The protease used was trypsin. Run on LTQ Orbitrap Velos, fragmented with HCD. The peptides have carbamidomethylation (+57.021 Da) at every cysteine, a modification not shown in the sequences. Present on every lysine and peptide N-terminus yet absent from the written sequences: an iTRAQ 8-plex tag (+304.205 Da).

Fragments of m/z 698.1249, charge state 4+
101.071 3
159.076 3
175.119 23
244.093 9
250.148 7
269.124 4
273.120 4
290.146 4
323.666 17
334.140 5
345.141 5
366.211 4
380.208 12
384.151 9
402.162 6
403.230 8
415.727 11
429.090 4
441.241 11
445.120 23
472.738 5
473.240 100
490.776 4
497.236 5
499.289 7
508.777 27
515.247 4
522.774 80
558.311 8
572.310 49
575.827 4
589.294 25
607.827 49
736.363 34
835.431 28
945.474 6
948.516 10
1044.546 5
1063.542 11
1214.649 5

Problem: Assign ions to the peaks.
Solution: 101.071: imm Q; 159.076: internal GT; 175.119: y1; 244.093: internal QD; 250.148: b2^2; 273.120: y2-NH3; 290.146: y2; 323.666: b3^2; 334.140: internal FGE; 345.141: internal TQD; 380.208: b4^2; 402.162: internal GTQD; 403.230: y3; 415.727: b5^2; 473.240: b6^2; 499.289: b2; 515.247: y4-NH3; 522.774: b7^2; 572.310: b8^2; 589.294: y5; 607.827: b9^2; 736.363: y6; 835.431: y7; 945.474: b6; 948.516: y8; 1044.546: b7; 1063.542: y9; 1214.649: b9

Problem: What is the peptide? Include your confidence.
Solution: GHM[+15.9949]LADVVAIIGTQDIVFGEIDR
Match confidence: 0.99
Close rivals: n/a